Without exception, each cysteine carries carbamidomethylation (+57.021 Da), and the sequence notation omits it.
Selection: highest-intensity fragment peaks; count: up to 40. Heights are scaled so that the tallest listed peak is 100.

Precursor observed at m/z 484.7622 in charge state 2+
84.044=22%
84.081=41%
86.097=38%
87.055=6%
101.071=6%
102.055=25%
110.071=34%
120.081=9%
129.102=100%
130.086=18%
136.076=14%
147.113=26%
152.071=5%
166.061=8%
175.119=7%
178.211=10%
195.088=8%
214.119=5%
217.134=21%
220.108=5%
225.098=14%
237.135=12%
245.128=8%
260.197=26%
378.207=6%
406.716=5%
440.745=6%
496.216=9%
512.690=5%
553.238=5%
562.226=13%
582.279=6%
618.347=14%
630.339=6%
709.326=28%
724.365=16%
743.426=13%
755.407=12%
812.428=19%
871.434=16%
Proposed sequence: none found
Measured neutral mass: 967.510 Da

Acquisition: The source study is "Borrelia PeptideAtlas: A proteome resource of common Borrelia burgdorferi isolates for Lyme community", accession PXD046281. This one is from Borreliella burgdorferi. The sample: run type: fraction series; strain: B31-5A4; extract: total proteome, high pH reversed-phase fractionation; fraction: fraction 9.